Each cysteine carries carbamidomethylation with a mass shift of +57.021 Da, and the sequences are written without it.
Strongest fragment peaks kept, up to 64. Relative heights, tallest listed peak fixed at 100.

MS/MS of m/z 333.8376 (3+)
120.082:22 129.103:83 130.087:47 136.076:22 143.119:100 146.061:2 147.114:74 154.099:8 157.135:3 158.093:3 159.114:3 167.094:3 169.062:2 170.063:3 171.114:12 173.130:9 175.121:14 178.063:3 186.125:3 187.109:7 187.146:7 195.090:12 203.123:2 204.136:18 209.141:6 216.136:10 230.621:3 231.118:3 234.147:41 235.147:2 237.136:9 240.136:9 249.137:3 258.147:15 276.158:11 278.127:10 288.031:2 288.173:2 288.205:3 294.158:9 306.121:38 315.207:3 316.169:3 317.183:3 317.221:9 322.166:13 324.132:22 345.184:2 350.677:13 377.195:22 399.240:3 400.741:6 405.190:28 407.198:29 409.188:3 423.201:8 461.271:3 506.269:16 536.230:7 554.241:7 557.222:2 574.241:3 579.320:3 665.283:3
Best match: GLEGHVMEK, 99%
Modifications: none; Calculated monoisotopic mass: 998.4855 Da; Precursor mass error: +5.4 ppm; Share of listed intensity explained: 58%; Cleavages seen: 7 of 8; Order taken from the database: G1-L2
Annotated peaks:
- 129.103: y1-H2O
- 130.087: y1-NH3
- 143.119: a2
- 147.114: y1
- 171.114: b2
- 258.147: y2-H2O
- 276.158: y2
- 294.158: int. GHV
- 306.121: int. EGH-H2O
- 322.166: y5++
- 324.132: int. EGH
- 350.677: y6++
- 407.198: y3
- 423.201: int. EGHV
- 506.269: y4

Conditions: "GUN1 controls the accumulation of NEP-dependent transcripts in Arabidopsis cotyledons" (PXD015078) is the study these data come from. Sample origin: Arabidopsis thaliana. Experimental condition: strain: Col-0; genotype: wild type; material: seedlings (cotyledons); treatment: lincomycin; time: 6 days after sowing; extract: soluble protein fraction. Digested with trypsin. Recorded on Q Exactive.